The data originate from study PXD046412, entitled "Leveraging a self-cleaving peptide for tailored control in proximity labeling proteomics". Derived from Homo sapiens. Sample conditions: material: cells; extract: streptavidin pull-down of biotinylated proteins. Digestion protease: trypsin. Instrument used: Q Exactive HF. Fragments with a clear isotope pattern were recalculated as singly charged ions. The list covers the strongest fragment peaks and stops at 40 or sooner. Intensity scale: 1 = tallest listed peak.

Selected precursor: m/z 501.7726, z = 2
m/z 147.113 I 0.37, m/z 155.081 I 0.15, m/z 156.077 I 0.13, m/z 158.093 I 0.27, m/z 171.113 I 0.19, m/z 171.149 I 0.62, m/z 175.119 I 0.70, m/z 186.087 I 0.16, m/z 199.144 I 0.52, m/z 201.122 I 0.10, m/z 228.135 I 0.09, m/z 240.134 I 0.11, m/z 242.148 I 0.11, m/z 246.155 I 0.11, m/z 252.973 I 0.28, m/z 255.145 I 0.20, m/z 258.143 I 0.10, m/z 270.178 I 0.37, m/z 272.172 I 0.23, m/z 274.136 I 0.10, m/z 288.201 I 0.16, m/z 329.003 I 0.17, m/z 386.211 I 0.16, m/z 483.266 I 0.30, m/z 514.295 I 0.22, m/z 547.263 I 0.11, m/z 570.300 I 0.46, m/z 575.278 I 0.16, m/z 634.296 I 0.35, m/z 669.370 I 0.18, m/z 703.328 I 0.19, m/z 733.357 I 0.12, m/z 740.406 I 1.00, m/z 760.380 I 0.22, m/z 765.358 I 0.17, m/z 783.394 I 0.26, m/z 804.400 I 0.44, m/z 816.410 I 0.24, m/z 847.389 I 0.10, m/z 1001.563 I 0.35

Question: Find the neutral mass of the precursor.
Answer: The m/z less the proton mass (1.00728), all multiplied by 2, is 1001.531 Da.

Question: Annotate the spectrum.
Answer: 158.093 = y1-NH3, 171.149 = a2, 175.119 = y1, 199.144 = b2, 240.134 = internal AVS-H2O, 258.143 = internal AVS, 270.178 = b3, 274.136 = y4++, 386.211 = y3-CH4SO, 483.266 = y4-CH4SO, 547.263 = y4, 570.300 = y5-CH4SO, 634.296 = y5, 669.370 = y6-CH4SO, 733.357 = y6, 740.406 = y7-CH4SO, 804.400 = y7

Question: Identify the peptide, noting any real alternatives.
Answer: VVAVSPQM(+15.99)R
How sure: confident, 99%

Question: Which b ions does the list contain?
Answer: b2 and b3.

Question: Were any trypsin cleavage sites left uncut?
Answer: No site was missed.

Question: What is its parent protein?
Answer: Transformation/transcription domain-associated protein (TRRAP, Q9Y4A5), residues 3574 to 3582.